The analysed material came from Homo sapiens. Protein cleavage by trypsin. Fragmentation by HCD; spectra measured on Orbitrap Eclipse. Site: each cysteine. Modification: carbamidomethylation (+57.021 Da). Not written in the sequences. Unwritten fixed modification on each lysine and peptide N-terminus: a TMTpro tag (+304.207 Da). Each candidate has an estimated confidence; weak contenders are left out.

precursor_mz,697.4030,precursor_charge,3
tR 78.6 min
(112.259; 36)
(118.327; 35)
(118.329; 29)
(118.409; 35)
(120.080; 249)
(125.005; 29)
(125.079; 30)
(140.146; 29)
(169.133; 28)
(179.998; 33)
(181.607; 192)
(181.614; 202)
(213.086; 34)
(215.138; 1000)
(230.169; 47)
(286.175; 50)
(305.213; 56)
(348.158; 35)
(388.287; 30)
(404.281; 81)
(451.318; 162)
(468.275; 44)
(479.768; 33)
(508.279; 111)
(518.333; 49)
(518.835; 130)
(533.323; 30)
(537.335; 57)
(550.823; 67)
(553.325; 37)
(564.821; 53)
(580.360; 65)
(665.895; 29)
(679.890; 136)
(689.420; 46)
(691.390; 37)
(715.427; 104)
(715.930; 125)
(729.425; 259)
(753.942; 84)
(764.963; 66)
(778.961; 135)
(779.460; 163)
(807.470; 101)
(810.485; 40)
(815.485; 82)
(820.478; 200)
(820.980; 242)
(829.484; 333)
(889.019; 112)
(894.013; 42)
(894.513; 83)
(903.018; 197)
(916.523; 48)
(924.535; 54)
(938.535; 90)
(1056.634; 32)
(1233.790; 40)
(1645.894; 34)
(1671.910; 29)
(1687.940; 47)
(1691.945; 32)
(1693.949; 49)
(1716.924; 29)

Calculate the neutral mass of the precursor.
Applying (m/z − 1.00728) × 3 yields 2089.187 Da.

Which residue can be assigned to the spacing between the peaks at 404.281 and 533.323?
It works out to 129.042, which fits glutamate (E) (residue mass 129.043).

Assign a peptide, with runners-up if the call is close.
VETGILRPGMVVTFAPV
Confidence: 99%

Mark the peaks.
215.138: y(2); 286.175: y(3); 404.281: b(1); 533.323: b(2); 691.390: b(4); 537.335: b(7)++; 679.890: b(10)++; 729.425: b(11)++; 778.961: b(12)++; 829.484: b(13)++; 903.018: b(14)++; 938.535: b(15)++; 1056.634: b(7)-NH3; 820.478: b(13)-H2O++; 894.013: b(14)-H2O++; 120.080: F immonium; 305.213: cleaved tag; 779.460: b(12)++ iso1; 820.980: b(13)-H2O++ iso1; 894.513: b(14)-H2O++ iso1

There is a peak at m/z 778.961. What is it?
Peak m/z 778.961 -> b(12)++: the first 12 residues (VETGILRPGMVV), charge 2+.

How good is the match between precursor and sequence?
Taking 697.4050 as the calculated m/z, the error equals -2.8 ppm.

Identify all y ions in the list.
y2 and y3.

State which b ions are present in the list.
b1, b2, b4, b7, b10, b11, b12, b13, b14 and b15.